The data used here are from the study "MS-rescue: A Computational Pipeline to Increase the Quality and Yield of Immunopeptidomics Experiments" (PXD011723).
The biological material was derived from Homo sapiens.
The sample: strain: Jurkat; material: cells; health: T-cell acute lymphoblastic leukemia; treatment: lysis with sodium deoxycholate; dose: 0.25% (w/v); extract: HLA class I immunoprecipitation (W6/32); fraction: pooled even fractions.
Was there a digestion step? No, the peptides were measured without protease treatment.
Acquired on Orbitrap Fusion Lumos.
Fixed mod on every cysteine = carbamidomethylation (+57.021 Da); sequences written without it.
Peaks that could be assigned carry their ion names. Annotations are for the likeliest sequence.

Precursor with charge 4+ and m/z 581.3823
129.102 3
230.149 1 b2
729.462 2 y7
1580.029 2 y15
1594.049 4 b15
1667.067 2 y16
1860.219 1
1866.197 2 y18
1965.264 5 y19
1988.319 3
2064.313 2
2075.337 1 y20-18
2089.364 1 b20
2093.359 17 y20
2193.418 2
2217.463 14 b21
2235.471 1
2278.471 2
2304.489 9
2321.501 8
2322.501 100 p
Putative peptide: TKKVAKSPKKAKVAKPKKAAKS 0.90
Chemical formula: C105H196N32O26; Monoisotopic mass: 2321.4999 Da; Share of listed intensity explained: 83%; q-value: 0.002; Protein match: Histone H1.2 (H1-2, P16403); Position in protein: 167-188; Species: Homo sapiens; Stretches of unproven order: T1-K2, A5-K6, P8-K15, P16-A20